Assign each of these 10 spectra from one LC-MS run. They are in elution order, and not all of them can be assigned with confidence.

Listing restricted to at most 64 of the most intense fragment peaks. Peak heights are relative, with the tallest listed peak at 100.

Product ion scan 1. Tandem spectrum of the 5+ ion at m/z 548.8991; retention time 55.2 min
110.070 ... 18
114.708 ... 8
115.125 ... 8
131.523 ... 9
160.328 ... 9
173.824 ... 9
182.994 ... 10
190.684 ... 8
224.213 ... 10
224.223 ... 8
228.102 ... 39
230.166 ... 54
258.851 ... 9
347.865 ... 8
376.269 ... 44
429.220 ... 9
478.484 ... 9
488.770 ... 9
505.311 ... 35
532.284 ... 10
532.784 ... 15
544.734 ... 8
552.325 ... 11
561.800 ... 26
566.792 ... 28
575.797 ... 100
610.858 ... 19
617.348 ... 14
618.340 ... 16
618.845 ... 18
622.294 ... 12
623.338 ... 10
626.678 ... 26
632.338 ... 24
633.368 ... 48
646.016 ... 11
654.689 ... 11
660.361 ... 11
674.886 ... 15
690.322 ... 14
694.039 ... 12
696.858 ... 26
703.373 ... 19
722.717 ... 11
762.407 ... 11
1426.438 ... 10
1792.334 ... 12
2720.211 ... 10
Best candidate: [+229.1629]-SSW[+31.9898]RVVSSIEQK[+229.1629]TEGAEK[+229.1629] (confidence 0.85)
Chemical formula: C110[13C]12H201N28[15N]3O39 | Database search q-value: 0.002
Marked peaks:
m/z 230.17: intact tag
m/z 376.27: y1
m/z 488.77: b6^2
m/z 505.31: y2
m/z 532.28: b7^2
m/z 566.79: b8-H2O^2
m/z 575.80: b8^2
m/z 610.86: y7^2
m/z 622.29: b3
m/z 623.34: b9-H2O^2
m/z 626.68: b12^3
m/z 632.34: b9^2
m/z 633.37: y4
m/z 660.36: b13^3
m/z 674.89: y8^2
m/z 696.86: b10^2
m/z 703.37: b14^3
m/z 762.41: y5

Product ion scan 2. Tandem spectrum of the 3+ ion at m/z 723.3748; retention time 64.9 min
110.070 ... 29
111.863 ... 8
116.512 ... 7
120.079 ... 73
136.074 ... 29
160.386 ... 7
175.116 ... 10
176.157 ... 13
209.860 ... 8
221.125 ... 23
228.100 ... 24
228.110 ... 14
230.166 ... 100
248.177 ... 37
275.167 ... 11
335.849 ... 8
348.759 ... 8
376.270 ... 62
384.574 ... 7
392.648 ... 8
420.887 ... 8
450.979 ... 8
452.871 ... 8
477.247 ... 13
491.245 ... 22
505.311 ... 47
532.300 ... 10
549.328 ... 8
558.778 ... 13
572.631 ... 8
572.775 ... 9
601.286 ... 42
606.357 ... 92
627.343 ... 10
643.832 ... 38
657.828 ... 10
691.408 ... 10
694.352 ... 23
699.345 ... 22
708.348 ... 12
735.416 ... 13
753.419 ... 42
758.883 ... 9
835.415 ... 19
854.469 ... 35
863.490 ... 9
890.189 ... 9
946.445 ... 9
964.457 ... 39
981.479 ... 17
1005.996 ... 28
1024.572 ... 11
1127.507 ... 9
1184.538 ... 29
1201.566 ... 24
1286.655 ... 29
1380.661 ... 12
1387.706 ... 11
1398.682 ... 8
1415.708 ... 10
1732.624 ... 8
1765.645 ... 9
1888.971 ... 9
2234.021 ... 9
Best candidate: [+229.1629]-YRW[+15.9949]TEYGLTFTEK[+229.1629] (confidence 0.75)
Marked peaks:
m/z 120.08: F immonium
m/z 136.07: Y immonium
m/z 230.17: intact tag
m/z 275.17: b2^2
m/z 376.27: y1
m/z 491.25: b5^2
m/z 505.31: y2
m/z 532.30: b2-NH3
m/z 549.33: b2
m/z 572.78: b6^2
m/z 601.29: b7^2
m/z 606.36: y3
m/z 657.83: b8^2
m/z 699.35: b9-H2O^2
m/z 708.35: b9^2
m/z 735.42: y4-H2O
m/z 753.42: y4
m/z 835.42: b4-NH3
m/z 854.47: y5
m/z 964.46: b5-NH3
m/z 981.48: b5
m/z 1024.57: y7
m/z 1184.54: b7-NH3
m/z 1201.57: b7

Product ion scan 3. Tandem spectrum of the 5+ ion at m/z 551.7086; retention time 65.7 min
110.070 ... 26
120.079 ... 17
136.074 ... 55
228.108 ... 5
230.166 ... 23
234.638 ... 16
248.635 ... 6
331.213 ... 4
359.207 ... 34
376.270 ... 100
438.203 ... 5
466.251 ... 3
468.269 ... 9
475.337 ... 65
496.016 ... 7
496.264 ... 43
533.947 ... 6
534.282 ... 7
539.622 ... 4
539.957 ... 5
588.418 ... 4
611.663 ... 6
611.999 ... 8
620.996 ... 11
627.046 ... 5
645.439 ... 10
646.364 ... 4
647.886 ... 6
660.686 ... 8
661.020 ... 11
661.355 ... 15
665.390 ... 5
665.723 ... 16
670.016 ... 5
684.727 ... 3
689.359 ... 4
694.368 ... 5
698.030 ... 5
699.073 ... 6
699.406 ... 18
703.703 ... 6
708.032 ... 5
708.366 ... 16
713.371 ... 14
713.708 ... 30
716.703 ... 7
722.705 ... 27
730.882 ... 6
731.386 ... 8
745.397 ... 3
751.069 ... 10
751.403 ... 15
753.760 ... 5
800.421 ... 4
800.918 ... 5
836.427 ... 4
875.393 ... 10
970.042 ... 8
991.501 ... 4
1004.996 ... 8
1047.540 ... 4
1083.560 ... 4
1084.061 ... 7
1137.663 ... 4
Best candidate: [+229.1629]-EHYTDLK[+229.1629]DRPFFTGLVK[+229.1629] selected as M+1 (confidence 0.85)
Chemical formula: C120[13C]12H204N27[15N]3O33
Marked peaks:
m/z 110.07: H immonium
m/z 120.08: F immonium
m/z 136.07: Y immonium
m/z 230.17: intact tag
m/z 248.64: b2^2
m/z 331.21: a1
m/z 359.21: b1
m/z 376.27: y1
m/z 438.20: b5^2
m/z 468.27: a2
m/z 475.34: y2
m/z 496.26: b2
m/z 539.62: b9^3
m/z 539.96: b9^3 M+1
m/z 588.42: y3
m/z 621.00: b11^3
m/z 627.05: y12^3
m/z 645.44: y4
m/z 665.39: y13^3
m/z 665.72: y13^3 M+1
m/z 670.02: b12^3
m/z 699.07: y14^3
m/z 699.41: y14^3 M+1
m/z 703.70: b13^3
m/z 722.71: b14^3
m/z 730.88: b8^2
m/z 731.39: b8^2 M+1
m/z 800.42: b9-NH3^2
m/z 800.92: b9-NH3^2 M+1
m/z 875.39: b5
m/z 1083.56: b14^2
m/z 1084.06: b14^2 M+1
m/z 1137.66: y8

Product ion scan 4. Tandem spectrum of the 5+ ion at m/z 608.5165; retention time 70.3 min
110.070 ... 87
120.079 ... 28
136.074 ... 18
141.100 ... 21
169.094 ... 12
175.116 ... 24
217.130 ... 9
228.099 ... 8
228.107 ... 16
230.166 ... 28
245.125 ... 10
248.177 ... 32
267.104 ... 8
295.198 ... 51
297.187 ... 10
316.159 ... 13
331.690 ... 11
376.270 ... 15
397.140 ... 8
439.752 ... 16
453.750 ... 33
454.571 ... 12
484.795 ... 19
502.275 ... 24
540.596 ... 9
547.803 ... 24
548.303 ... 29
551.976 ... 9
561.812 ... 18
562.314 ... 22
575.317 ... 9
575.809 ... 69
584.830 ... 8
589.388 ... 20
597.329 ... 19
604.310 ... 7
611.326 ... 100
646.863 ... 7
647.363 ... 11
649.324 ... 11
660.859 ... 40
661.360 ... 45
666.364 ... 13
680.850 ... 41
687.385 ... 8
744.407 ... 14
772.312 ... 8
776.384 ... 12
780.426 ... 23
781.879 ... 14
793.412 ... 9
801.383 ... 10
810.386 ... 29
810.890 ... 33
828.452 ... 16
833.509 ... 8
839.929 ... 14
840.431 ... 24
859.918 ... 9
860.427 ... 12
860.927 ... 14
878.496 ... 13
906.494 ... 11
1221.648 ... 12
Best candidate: [+229.1629]-FREMIPFAVVGSDHEYQVN[+0.9840]GK[+229.1629]R (confidence 0.99)
Chemical formula: C131[13C]8H214N34[15N]2O38S
Marked peaks:
m/z 110.07: H immonium
m/z 120.08: F immonium
m/z 136.07: Y immonium
m/z 175.12: y1
m/z 217.13: internal PF-CO
m/z 230.17: intact tag
m/z 245.13: internal PF
m/z 267.10: internal HE
m/z 295.20: y3^2
m/z 316.16: internal PFA
m/z 331.69: b3^2
m/z 397.14: internal GSDH
m/z 453.75: b5^2
m/z 502.28: b6^2
m/z 540.60: y12^3
m/z 547.80: y7^2
m/z 548.30: y7^2 M+1
m/z 575.81: b7^2
m/z 589.39: y3
m/z 611.33: b8^2
m/z 660.86: b9^2
m/z 661.36: b9^2 M+1
m/z 680.85: y9^2
m/z 687.39: y4-NH3
m/z 776.38: b4-NH3
m/z 781.88: y11^2
m/z 793.41: b4
m/z 801.38: y12-H2O^2
m/z 810.39: y12^2
m/z 810.89: y12^2 M+1
m/z 839.93: b13^2
m/z 840.43: b13^2 M+1
m/z 859.92: y13^2
m/z 860.43: y13^2 M+1
m/z 860.93: y13^2 M+2
m/z 878.50: a5
m/z 906.49: b5
m/z 1221.65: b8

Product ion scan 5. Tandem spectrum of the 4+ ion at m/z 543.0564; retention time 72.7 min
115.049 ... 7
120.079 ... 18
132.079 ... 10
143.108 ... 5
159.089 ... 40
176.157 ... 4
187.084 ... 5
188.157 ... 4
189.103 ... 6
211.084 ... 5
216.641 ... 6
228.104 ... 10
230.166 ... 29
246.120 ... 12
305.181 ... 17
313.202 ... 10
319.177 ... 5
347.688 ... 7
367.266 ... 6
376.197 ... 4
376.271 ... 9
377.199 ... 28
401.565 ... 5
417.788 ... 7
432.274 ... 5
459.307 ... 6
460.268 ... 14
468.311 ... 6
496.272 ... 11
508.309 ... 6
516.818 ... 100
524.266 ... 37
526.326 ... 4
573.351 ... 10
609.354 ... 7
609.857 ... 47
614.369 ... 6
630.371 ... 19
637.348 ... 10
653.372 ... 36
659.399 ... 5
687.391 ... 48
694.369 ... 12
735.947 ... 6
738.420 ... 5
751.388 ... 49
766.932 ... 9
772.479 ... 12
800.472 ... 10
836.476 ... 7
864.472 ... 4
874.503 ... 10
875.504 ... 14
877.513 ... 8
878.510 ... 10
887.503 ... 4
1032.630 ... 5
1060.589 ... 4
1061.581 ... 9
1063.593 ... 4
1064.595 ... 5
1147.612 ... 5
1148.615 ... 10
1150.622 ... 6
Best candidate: [+229.1629]-M[+15.9949]FIGGLSWDT[-18.0106]TK[+229.1629]K[+229.1629] (confidence 0.45); or [+229.1629]-M[+15.9949]FIGGLSWD[-18.0106]TTK[+229.1629]K[+229.1629] (confidence 0.40)
Marked peaks (best match):
m/z 115.05: internal GG
m/z 120.08: F immonium
m/z 159.09: W immonium
m/z 230.17: intact tag
m/z 367.27: y2^2
m/z 376.27: y1
m/z 377.20: b1
m/z 417.79: y3^2
m/z 459.31: y4^2
m/z 460.27: b2-CH4SO
m/z 496.27: a2
m/z 508.31: y5-NH3^2
m/z 516.82: y5^2
m/z 524.27: b2
m/z 573.35: b3-CH4SO
m/z 609.35: a3
m/z 609.86: y6^2
m/z 630.37: b4-CH4SO
m/z 637.35: b3
m/z 653.37: y7^2
m/z 687.39: b5-CH4SO
m/z 694.37: b4
m/z 738.42: y9^2
m/z 751.39: b5
m/z 766.93: y10^2
m/z 800.47: b6-CH4SO
m/z 836.48: a6
m/z 864.47: b6
m/z 887.50: b7-CH4SO
m/z 1032.63: y5

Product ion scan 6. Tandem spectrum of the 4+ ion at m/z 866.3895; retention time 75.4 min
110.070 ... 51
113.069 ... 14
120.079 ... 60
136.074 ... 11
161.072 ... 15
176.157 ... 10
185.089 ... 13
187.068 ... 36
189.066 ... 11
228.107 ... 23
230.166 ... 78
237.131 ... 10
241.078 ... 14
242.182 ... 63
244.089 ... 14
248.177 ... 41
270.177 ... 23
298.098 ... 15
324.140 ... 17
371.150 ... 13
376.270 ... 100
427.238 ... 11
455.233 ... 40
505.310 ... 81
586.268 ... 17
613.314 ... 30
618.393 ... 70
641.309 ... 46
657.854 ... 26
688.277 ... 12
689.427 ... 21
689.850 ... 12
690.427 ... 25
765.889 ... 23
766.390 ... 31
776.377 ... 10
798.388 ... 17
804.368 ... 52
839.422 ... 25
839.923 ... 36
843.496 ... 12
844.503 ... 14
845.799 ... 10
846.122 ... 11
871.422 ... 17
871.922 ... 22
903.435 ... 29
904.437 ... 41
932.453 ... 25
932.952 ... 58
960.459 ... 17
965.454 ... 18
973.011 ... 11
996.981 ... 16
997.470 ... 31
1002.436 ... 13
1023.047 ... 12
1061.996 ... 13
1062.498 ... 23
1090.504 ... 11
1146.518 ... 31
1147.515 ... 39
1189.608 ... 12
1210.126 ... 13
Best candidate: AFVHWYVGEGMEEGEFSEAREDM[+15.9949]AALEK[+229.1629] (confidence 0.90)
Chemical formula: C150[13C]4H225N36[15N]O50S2 | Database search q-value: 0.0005
Marked peaks:
m/z 110.07: H immonium
m/z 120.08: F immonium
m/z 136.07: Y immonium
m/z 230.17: intact tag
m/z 244.09: internal GEG
m/z 376.27: y1
m/z 427.24: a4
m/z 455.23: b4
m/z 505.31: y2
m/z 586.27: internal VHWY
m/z 613.31: a5
m/z 618.39: y3
m/z 641.31: b5
m/z 657.85: y10-CH4SO^2
m/z 689.43: y4
m/z 689.85: y10^2
m/z 776.38: a6
m/z 804.37: b6
m/z 839.42: y13-CH4SO^2
m/z 839.92: y13-CH4SO^2 M+1
m/z 843.50: y6-CH4SO
m/z 871.42: y13^2
m/z 871.92: y13^2 M+1
m/z 903.44: b7
m/z 960.46: b8
m/z 1146.52: b10
m/z 1147.52: b10 M+1

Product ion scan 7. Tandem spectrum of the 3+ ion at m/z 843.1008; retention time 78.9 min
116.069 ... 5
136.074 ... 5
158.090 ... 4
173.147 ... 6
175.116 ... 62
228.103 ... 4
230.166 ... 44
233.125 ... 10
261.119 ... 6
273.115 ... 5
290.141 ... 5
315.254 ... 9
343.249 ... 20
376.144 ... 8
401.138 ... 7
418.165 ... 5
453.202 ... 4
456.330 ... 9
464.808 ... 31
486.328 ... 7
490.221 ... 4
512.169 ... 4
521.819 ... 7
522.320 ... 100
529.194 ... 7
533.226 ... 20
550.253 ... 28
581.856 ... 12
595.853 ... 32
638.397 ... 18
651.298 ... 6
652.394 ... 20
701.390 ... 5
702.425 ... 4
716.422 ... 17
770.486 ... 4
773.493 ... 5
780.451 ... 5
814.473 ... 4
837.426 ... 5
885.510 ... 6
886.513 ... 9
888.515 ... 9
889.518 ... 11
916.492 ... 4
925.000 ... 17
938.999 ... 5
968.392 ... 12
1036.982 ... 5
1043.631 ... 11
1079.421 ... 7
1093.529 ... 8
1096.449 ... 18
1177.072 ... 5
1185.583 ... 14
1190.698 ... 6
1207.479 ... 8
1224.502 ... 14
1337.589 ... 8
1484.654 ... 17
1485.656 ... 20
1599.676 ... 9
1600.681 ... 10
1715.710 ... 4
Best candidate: [+229.1629]-LIK[+229.1629]DDFLQQN[-17.0265]GYTPYDR (confidence 0.70)
Marked peaks:
m/z 136.07: Y immonium
m/z 158.09: y1-NH3
m/z 175.12: y1
m/z 230.17: intact tag
m/z 233.13: internal PY-CO
m/z 261.12: internal PY
m/z 273.12: y2-NH3
m/z 290.14: y2
m/z 315.25: a1
m/z 343.25: b1
m/z 376.14: internal PYD
m/z 453.20: y3
m/z 456.33: b2
m/z 464.81: b4^2
m/z 522.32: b5^2
m/z 533.23: y4-NH3
m/z 550.25: y4
m/z 595.85: b6^2
m/z 651.30: y5
m/z 652.39: b7^2
m/z 701.39: internal IK[+229.1629]DD
m/z 716.42: b8^2
m/z 780.45: b9^2
m/z 837.43: p-NH3^3
m/z 939.00: b12^2
m/z 968.39: y8
m/z 1043.63: b5
m/z 1079.42: y9-NH3
m/z 1096.45: y9
m/z 1190.70: b6
m/z 1207.48: y10-NH3
m/z 1224.50: y10
m/z 1337.59: y11
m/z 1484.65: y12
m/z 1485.66: y12 M+1
m/z 1599.68: y13
m/z 1600.68: y13 M+1

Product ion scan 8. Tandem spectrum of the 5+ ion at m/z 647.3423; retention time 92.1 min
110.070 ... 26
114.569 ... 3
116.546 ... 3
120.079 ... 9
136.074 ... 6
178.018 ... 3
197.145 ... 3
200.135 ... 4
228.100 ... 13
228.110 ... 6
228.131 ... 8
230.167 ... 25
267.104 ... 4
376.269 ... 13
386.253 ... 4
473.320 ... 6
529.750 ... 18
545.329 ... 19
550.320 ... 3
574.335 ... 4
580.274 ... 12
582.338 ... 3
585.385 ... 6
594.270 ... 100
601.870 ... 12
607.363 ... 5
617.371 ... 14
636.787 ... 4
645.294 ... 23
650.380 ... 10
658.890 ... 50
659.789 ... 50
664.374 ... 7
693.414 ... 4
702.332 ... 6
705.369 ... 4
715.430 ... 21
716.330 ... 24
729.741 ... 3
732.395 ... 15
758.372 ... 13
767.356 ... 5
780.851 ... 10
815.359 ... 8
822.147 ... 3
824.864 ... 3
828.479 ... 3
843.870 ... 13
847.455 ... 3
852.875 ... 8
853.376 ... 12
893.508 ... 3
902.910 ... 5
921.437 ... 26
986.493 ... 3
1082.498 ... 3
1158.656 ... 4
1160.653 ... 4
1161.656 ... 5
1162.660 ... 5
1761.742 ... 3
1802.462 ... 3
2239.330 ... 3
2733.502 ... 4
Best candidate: [+229.1629]-EGNDLYHEMIESGVINLK[+229.1629]DATS[-18.0106]K[+229.1629] (confidence 0.45); or [+229.1629]-EGNDLYHEMIESGVINLK[+229.1629]DAT[-18.0106]SK[+229.1629] (confidence 0.45)
Marked peaks (best match):
m/z 110.07: H immonium
m/z 136.07: Y immonium
m/z 200.14: internal IN-CO
m/z 228.13: internal IN
m/z 230.17: intact tag
m/z 267.10: internal HE
m/z 376.27: y1
m/z 529.75: b7^2
m/z 545.33: y6^2
m/z 585.39: internal NLK[+229.1629]
m/z 594.27: b8^2
m/z 601.87: y7^2
m/z 617.37: y4
m/z 645.29: b4
m/z 650.38: y8-NH3^2
m/z 658.89: y8^2
m/z 659.79: b9^2
m/z 715.43: y9^2
m/z 716.33: b10^2
m/z 732.40: y5
m/z 758.37: b5
m/z 780.85: b11^2
m/z 815.36: b12-H2O^2
m/z 828.48: y12-NH3^2
m/z 843.87: b13-H2O^2
m/z 852.88: b13^2
m/z 853.38: b13^2 M+1
m/z 921.44: b6

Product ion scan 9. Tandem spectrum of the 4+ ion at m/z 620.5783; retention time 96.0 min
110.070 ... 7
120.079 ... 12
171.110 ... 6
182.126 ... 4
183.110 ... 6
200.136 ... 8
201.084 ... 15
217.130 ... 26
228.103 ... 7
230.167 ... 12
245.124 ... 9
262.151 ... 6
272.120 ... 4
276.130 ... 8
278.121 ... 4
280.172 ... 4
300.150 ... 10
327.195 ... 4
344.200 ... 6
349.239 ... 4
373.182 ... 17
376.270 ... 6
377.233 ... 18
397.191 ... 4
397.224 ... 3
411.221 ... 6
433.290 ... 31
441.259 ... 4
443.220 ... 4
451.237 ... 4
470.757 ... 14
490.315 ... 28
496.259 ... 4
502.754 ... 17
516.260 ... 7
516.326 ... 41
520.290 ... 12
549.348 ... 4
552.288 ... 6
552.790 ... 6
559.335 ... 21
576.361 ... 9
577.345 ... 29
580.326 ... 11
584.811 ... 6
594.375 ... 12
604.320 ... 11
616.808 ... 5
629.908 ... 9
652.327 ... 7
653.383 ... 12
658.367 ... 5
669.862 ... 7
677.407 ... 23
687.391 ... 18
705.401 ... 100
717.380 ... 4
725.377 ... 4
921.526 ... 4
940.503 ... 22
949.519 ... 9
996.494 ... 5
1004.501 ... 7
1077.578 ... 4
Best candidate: [+229.1629]-FLSQPFQVAEVFT[-18.0106]GHM[+15.9949]GK[+229.1629] (confidence 0.85)
Chemical formula: C110[13C]8H177N25[15N]2O29S | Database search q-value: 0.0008
Marked peaks:
m/z 110.07: H immonium
m/z 120.08: F immonium
m/z 171.11: internal VA
m/z 201.08: internal AE
m/z 217.13: internal PF-CO
m/z 230.17: intact tag
m/z 245.12: internal PF
m/z 276.13: internal FQ
m/z 278.12: internal T[-18.0106]GH
m/z 300.15: internal VAE
m/z 349.24: a1
m/z 373.18: internal QPF
m/z 376.27: y1
m/z 377.23: b1
m/z 433.29: y2
m/z 470.76: y7-CH4SO^2
m/z 490.32: b2
m/z 502.75: y7^2
m/z 516.33: y3-CH4SO
m/z 520.29: y8-CH4SO^2
m/z 549.35: a3
m/z 552.29: y8^2
m/z 552.79: y8^2 M+1
m/z 559.34: b3-H2O
m/z 577.35: b3
m/z 580.33: y3
m/z 584.81: y9-CH4SO^2
m/z 616.81: y9^2
m/z 652.33: y10^2
m/z 653.38: y4-CH4SO
m/z 677.41: a4
m/z 687.39: b4-H2O
m/z 705.40: b4
m/z 717.38: y4
m/z 921.53: a6
m/z 940.50: y7-CH4SO
m/z 949.52: b6
m/z 1004.50: y7
m/z 1077.58: b7

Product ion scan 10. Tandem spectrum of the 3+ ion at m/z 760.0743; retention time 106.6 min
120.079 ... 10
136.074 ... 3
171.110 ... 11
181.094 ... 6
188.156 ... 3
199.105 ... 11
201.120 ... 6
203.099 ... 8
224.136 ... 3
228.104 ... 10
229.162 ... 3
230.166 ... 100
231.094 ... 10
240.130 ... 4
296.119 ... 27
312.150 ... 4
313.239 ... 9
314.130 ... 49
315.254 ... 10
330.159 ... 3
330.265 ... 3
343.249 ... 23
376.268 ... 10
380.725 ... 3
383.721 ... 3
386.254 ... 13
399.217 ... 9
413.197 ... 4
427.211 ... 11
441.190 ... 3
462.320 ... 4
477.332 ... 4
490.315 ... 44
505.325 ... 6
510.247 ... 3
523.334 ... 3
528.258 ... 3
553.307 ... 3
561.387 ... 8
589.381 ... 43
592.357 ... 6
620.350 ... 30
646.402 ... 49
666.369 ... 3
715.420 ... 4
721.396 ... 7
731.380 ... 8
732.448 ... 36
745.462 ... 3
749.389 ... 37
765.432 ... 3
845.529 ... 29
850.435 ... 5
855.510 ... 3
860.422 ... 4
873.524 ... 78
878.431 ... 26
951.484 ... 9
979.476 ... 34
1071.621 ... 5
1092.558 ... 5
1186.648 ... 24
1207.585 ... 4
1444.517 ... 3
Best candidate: [+229.1629]-LFVGNLPTDITEED[-18.0106]FK[+229.1629] (confidence 0.85)
Chemical formula: C100[13C]8H166N20[15N]2O31 | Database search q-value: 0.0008
Marked peaks:
m/z 120.08: F immonium
m/z 171.11: internal PT-CO
m/z 181.09: internal PT-H2O
m/z 199.11: internal PT
m/z 203.10: internal TE-CO
m/z 230.17: intact tag
m/z 231.09: internal TE
m/z 296.12: internal PTD-H2O
m/z 312.15: internal TDI-H2O
m/z 314.13: internal PTD
m/z 315.25: a1
m/z 330.16: internal TDI
m/z 343.25: b1
m/z 376.27: y1
m/z 427.21: internal LPTD
m/z 462.32: a2
m/z 490.32: b2
m/z 505.33: y2-H2O
m/z 523.33: y2
m/z 528.26: internal PTDIT
m/z 561.39: a3
m/z 589.38: b3
m/z 620.35: y3
m/z 646.40: b4
m/z 731.38: y4-H2O
m/z 749.39: y4
m/z 845.53: a6
m/z 855.51: b6-H2O
m/z 860.42: y5-H2O
m/z 873.52: b6
m/z 878.43: y5
m/z 979.48: y6
m/z 1071.62: b8
m/z 1092.56: y7
m/z 1186.65: b9
m/z 1207.59: y8

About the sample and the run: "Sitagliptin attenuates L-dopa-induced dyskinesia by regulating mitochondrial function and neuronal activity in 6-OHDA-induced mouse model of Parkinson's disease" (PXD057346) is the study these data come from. The origin of the sample is Mus musculus. The sample: run type: fraction series; material: striatum; mixed conditions: vehicle + L-dopa and sitagliptin + L-dopa; fraction: fraction 03. The proteins underwent trypsin digestion. Fragmentation by HCD; spectra measured on Orbitrap Exploris 240.